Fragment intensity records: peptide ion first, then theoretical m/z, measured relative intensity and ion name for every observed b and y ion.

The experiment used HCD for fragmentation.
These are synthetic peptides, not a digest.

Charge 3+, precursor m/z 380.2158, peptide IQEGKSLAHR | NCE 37
156.593[3] "y2^2+"
175.119[67] "y1"
192.111[1] "y3^2+"
242.150[5] "b2"
292.169[3] "y5^2+"
312.178[26] "y2"
383.215[52] "y3"
384.727[4] "y7^2+"
496.299[31] "y4"
583.331[100] "y5"
711.426[7] "y6"
768.448[29] "y7"
897.490[5] "y8"

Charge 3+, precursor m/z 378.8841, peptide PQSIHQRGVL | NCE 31
132.102[30] "y1"
226.119[35] "b2"
313.151[29] "b3"
355.209[64] "y6^2+"
411.751[7] "y7^2+"
424.230[4] "b7^2+"
426.235[9] "b4"
444.293[22] "y4"
452.741[22] "b8^2+"
455.267[11] "y8^2+"
502.275[13] "b9^2+"
519.296[4] "y9^2+"
563.294[4] "b5"
572.352[100] "y5"
709.410[81] "y6"
822.494[22] "y7"
909.526[11] "y8"

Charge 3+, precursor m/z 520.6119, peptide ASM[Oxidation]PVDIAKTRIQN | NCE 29
133.061[3] "y1"
159.076[6] "b2"
306.112[3] "b3"
380.227[1] "y6^2+"
415.746[1] "y7^2+"
472.288[5] "y8^2+"
529.801[7] "y9^2+"
530.305[5] "y4"
579.336[4] "y10^2+"
627.862[100] "y11^2+"
631.352[6] "y5"
701.380[19] "y12^2+"
744.896[3] "y13^2+"
759.447[5] "y6"
830.484[7] "y7"
943.568[1] "y8"
1058.595[4] "y9"

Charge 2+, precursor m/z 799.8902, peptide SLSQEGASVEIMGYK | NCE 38
147.113[62] "y1"
201.123[75] "b2"
288.155[11] "b3"
310.176[28] "y2"
367.198[71] "y3"
416.214[9] "b4"
498.238[100] "y4"
545.257[7] "b5"
611.322[42] "y5"
740.365[42] "y6"
839.433[21] "y7"
926.465[39] "y8"
997.502[11] "y9"
1054.524[37] "y10"
1183.566[23] "y11"
1398.657[3] "y13"

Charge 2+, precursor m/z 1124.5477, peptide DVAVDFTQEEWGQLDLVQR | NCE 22
175.119[17] "y1"
286.140[41] "b3"
303.178[79] "y2"
385.208[12] "b4"
402.246[40] "y3"
515.330[17] "y4"
630.357[43] "y5"
647.304[19] "b6"
743.441[46] "y6"
748.351[15] "b7"
871.500[14] "y7"
928.521[100] "y8"
1005.452[15] "b9"
1017.500[40] "y17^2+"
1114.600[64] "y9"
1134.495[40] "b10"
1243.643[52] "y10"
1320.574[48] "b11"
1372.686[20] "y11"
1500.744[17] "y12"
1601.792[19] "y13"
1863.887[18] "y15"
1945.918[17] "b17"